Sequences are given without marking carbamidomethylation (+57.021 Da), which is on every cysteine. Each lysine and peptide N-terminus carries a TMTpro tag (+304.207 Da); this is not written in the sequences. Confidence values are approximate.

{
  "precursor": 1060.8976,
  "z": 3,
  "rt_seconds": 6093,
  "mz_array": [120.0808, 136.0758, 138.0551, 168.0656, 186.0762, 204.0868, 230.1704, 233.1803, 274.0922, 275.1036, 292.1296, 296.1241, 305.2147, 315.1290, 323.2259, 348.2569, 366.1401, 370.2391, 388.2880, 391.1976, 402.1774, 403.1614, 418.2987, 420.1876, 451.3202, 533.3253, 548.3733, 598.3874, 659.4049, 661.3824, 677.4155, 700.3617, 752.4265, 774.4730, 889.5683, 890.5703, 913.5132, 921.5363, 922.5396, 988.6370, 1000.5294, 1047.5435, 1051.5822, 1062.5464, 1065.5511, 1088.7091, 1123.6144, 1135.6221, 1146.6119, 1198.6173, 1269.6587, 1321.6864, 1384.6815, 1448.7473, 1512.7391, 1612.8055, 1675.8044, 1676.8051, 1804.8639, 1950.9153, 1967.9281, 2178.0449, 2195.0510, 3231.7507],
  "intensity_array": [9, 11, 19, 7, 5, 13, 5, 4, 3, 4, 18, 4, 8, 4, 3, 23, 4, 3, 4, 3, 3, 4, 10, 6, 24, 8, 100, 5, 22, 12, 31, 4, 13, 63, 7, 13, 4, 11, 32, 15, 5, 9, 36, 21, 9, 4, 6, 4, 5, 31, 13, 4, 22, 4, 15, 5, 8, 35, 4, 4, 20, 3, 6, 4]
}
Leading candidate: LDQLFEM(ox)ADQYQYQVVLVEPK (confidence 0.99)
Mods: oxidation on M7 | Formula: C133[13C]14H228N28[15N]4O43S | Theoretical neutral mass: 3179.6710 Da | Precursor mass error: -0.0 ppm | Matched intensity: 42% | Bonds covered: 10 of 20 | Protein: 2',3'-cyclic-nucleotide 3'-phosphodiesterase (Cnp, P13233) | Taxon: Rattus norvegicus | Order taken from the database: E6-V15, L17-V18
Interpreted peaks: 451.3202 (y1), 548.3733 (y2), 677.4155 (y3), 889.5683 (y5), 988.6370 (y6), 418.2987 (b1), 533.3253 (b2), 661.3824 (b3), 774.4730 (b4), 921.5363 (b5), 659.4049 (y3-H2O), 315.1290 (int. ADQ), 391.1976 (int. YQV), 420.1876 (int. QYQ), 120.0808 (imm. F), 136.0758 (imm. Y), 305.2147 (intact tag)

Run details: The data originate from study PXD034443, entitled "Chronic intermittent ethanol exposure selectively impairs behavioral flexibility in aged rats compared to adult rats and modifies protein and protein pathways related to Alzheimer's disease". Sample from Rattus norvegicus. The peptides result from digestion with trypsin. Instrument: Q Exactive HF.